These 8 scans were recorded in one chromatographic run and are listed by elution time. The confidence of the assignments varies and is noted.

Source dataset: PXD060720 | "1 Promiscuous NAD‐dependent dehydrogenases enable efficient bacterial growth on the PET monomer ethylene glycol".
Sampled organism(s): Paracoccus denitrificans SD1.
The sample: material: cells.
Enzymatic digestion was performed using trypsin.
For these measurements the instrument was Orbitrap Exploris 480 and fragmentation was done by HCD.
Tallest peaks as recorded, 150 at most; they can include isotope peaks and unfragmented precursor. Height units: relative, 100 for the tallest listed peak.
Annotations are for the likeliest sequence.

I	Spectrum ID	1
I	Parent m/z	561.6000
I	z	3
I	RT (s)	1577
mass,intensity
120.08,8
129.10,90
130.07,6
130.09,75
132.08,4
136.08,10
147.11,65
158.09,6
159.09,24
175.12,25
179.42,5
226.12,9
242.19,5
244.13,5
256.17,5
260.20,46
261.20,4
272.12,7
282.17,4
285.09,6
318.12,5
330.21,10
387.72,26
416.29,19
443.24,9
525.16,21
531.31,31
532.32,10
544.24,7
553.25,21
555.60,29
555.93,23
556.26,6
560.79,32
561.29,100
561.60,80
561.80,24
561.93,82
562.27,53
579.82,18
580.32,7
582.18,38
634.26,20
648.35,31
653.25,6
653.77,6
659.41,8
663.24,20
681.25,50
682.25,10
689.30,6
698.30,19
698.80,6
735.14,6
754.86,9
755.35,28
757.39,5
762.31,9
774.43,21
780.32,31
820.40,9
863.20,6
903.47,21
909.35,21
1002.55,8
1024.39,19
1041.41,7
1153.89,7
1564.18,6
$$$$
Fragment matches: no ion series assigned
Candidate sequences: unidentified

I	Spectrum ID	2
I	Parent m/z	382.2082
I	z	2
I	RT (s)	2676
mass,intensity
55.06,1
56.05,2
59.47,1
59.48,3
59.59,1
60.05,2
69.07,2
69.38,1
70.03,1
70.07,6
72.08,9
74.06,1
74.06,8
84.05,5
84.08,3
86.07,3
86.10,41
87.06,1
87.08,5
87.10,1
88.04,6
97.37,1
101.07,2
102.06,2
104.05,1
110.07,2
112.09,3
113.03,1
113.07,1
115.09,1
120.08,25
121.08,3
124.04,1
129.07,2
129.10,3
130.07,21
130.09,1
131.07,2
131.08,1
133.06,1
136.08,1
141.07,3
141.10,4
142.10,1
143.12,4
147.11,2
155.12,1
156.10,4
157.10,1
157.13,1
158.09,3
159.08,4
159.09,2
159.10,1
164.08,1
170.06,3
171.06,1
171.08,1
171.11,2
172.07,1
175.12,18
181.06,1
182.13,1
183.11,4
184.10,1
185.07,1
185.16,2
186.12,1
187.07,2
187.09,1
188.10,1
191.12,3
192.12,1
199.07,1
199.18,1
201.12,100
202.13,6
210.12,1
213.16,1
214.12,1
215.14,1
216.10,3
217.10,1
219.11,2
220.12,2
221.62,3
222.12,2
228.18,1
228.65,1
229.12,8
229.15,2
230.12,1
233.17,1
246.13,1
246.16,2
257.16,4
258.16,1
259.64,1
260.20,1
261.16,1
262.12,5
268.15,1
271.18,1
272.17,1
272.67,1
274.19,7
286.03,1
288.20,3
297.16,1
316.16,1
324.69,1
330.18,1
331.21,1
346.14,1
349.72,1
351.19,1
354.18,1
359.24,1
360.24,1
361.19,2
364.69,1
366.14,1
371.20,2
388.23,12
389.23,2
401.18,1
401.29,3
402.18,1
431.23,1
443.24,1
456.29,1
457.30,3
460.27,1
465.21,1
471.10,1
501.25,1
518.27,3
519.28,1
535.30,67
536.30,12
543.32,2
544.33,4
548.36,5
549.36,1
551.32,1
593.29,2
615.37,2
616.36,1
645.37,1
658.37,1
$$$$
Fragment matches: no ion series assigned
Candidate sequences: no peptide assigned

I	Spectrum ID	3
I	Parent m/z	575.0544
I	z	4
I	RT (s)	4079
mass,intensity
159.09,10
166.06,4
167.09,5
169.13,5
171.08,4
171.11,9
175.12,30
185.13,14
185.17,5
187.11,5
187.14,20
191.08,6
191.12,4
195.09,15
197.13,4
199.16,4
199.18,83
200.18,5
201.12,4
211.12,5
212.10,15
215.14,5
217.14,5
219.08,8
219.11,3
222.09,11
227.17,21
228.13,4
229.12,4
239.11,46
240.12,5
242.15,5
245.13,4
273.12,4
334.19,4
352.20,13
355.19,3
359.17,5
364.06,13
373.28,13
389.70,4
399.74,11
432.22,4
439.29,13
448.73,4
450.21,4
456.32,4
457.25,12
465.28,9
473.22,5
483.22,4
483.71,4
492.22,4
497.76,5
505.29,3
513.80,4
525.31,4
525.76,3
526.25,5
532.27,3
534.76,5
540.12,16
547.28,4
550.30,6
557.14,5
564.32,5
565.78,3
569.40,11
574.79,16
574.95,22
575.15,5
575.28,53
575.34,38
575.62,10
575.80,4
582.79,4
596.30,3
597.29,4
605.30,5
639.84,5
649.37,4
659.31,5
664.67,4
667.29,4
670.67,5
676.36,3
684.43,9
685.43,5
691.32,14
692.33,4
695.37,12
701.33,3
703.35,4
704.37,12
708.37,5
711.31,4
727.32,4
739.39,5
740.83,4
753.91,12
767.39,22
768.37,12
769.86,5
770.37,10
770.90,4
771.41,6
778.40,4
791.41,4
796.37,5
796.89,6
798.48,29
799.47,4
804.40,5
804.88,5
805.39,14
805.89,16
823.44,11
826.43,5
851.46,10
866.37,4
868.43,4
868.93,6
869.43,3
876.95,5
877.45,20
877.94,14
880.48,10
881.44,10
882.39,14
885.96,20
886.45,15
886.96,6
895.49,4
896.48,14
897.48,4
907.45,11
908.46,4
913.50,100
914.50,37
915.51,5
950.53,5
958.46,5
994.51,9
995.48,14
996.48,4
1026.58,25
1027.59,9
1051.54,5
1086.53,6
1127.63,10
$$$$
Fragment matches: no ion series assigned
Candidate sequences: unidentified

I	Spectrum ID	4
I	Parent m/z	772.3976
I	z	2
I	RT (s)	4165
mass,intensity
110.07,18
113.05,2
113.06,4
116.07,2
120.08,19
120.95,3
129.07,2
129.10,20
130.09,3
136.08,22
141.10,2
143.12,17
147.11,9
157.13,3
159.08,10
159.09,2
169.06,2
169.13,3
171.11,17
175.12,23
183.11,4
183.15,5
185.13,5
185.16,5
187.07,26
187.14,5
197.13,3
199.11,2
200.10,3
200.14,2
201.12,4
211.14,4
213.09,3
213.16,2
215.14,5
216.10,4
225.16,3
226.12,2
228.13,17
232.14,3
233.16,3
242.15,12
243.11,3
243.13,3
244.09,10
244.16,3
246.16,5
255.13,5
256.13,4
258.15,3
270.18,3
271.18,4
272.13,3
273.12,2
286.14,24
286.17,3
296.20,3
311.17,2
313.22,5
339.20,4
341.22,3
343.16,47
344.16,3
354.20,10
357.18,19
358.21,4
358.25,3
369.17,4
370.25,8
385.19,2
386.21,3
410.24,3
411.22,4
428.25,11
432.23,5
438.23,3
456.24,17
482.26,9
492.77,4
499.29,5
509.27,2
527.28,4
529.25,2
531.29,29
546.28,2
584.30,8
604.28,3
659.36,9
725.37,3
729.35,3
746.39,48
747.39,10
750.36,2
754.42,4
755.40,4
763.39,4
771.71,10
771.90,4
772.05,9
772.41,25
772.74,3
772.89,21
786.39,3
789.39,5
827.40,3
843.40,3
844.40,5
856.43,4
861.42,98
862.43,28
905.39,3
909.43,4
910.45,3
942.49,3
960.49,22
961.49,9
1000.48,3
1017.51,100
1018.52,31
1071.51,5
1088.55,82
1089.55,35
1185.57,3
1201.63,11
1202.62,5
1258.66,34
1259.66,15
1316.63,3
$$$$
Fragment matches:
* 175.12 = y1
* 232.14 = y2
* 531.29 = y5
* 1088.55 = y10
* 1201.63 = y11
* 129.07 = b2
* 228.13 = b3
* 343.16 = b4
* 456.24 = b5
* 438.23 = b5-H2O
* 200.14 = a3
* 428.25 = a5
* 763.39 = prec-H2O++
* 242.15 = int. ALG
* 272.13 = int. GVD
* 357.18 = int. DALG
* 344.16 = b4 13C
* 1089.55 = y10 13C
* 1202.62 = y11 13C
Candidate sequences:
* AGVDLTLDDLDALGR (prob. 0.30)

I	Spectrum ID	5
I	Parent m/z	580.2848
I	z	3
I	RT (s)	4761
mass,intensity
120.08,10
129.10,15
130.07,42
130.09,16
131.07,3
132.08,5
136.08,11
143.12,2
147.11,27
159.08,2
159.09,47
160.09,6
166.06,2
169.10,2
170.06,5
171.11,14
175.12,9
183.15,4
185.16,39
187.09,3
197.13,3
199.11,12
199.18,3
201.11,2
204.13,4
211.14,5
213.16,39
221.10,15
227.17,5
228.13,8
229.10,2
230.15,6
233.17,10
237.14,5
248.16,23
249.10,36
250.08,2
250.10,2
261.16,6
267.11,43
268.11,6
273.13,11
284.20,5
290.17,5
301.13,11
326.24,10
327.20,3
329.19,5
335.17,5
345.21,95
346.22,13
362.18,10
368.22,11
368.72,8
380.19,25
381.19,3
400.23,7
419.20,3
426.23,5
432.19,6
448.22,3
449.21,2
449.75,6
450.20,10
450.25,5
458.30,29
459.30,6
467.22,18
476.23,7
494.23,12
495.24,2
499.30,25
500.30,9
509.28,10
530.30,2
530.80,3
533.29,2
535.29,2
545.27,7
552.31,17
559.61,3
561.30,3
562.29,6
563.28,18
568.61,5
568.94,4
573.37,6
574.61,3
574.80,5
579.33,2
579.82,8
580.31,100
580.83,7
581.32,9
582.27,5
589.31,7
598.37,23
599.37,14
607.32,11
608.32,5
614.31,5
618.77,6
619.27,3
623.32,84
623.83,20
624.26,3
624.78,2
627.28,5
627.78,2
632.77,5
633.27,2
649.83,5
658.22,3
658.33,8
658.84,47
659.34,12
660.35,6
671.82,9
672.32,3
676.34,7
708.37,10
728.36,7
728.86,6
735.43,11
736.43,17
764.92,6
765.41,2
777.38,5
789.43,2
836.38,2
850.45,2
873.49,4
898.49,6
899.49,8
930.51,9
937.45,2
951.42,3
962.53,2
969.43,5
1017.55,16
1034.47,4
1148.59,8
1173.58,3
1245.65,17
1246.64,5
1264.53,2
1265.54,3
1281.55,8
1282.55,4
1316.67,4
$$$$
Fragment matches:
* 147.11 = y1
* 248.16 = y2
* 345.21 = y3
* 458.30 = y4
* 561.30 = y5
* 159.08 = b2
* 1281.55 = b13
* 129.10 = y1-H2O
* 130.09 = y1-NH3
* 230.15 = y2-H2O
* 327.20 = y3-H2O
* 1264.53 = b13-NH3
* 632.77 = b13-NH3++
* 574.61 = prec-NH3+++
* 136.08 = imm. Y
* 346.22 = y3 13C
* 459.30 = y4 13C
* 633.27 = b13-NH3++ 13C
* 1265.54 = b13-NH3 13C
* 1282.55 = b13 13C
Candidate sequences:
* SAEATEAAYAGRCLPTK (prob. 0.50)
Probable co-eluting peptide: VLLVAPMSGHYATLLR, 3+, precursor 581.00. Ions: y1 175.12, b2 213.16, b3 326.24, y5 573.37, y6 736.43, y7 873.49, y8 930.51, y9 1017.55, y10 1148.59, y12 1316.67

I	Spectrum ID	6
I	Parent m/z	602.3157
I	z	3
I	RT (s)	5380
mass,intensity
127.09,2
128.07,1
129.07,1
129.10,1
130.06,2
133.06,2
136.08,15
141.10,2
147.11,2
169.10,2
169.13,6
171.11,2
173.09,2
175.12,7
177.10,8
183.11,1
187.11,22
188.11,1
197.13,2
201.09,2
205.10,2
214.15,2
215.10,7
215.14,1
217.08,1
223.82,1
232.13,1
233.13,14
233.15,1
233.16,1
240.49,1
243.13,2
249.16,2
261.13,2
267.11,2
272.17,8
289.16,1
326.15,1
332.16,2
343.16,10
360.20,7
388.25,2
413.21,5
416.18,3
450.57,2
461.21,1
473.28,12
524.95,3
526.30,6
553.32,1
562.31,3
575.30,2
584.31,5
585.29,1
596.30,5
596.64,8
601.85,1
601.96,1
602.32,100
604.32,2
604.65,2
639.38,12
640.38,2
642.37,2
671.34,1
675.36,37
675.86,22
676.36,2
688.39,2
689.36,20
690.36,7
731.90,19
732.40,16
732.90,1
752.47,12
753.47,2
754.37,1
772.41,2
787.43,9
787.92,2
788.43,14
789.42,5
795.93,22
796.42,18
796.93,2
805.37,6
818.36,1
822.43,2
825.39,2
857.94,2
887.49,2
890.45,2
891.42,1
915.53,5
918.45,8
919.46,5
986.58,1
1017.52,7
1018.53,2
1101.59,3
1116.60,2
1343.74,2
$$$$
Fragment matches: no ion series assigned
Candidate sequences: no peptide assigned
Several fragments fit a peptide of similar m/z: M[Oxidation]IAELEDAYILLHEK, 3+, precursor 601.98. Ions: y1 147.11, b2 261.13, b3 332.16, y3 413.21, b4 461.21, y4 526.30, y5 639.38, y6 752.47, b7 818.36, y7 915.53

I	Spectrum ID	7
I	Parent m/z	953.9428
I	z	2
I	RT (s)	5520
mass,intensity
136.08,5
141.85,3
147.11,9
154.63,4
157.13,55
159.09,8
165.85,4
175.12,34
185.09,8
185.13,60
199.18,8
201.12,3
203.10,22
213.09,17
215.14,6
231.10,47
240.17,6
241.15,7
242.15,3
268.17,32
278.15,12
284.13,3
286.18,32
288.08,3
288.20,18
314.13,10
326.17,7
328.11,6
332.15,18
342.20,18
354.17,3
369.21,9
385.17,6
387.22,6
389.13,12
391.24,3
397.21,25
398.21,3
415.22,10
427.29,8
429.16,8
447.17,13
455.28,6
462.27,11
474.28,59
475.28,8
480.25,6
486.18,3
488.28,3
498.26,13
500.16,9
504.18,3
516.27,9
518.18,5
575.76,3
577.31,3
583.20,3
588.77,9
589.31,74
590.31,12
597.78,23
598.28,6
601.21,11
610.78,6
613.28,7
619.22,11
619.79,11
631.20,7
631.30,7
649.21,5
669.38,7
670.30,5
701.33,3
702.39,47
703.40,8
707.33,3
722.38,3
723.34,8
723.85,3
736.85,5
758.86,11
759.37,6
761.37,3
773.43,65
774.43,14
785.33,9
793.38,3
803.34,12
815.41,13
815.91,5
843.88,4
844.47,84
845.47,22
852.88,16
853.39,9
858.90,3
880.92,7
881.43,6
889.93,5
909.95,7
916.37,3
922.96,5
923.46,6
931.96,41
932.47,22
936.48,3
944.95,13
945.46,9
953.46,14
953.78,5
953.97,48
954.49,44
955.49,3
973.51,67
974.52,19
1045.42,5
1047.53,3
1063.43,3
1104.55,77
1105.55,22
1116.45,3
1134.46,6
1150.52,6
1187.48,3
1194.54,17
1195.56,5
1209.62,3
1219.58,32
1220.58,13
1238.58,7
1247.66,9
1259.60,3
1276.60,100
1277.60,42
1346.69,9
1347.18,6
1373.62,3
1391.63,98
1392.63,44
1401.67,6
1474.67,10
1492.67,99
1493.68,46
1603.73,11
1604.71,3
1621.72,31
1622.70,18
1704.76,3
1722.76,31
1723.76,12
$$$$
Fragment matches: no ion series assigned
Candidate sequences: not identified

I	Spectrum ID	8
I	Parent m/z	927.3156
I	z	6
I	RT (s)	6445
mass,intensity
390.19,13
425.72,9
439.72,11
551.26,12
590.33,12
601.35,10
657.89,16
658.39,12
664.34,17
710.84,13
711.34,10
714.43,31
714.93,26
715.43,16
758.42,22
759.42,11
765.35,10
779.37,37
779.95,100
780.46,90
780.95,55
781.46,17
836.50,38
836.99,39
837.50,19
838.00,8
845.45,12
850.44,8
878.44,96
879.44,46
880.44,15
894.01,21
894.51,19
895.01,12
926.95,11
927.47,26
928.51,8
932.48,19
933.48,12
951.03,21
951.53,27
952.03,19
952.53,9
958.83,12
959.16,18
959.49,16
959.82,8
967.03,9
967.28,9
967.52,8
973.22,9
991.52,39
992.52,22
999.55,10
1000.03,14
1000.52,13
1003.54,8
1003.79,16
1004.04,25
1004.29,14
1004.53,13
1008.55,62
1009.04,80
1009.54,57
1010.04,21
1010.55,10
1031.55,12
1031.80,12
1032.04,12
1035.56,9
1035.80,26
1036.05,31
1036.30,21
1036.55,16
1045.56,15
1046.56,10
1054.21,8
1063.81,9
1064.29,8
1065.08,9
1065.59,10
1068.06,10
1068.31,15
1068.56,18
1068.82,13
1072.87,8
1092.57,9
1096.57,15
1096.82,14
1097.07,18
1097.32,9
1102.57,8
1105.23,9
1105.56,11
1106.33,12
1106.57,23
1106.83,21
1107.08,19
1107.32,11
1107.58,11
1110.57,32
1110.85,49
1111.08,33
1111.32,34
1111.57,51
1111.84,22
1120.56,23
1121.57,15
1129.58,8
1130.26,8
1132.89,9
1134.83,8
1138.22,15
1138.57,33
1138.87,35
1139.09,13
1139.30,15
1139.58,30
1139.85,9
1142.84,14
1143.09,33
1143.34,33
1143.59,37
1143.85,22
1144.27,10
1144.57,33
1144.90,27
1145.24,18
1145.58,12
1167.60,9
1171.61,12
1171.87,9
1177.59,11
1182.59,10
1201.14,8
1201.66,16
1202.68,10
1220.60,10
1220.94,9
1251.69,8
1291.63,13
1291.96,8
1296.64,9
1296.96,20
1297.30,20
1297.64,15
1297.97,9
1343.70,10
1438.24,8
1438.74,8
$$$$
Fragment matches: no ion series assigned
Candidate sequences: no confident match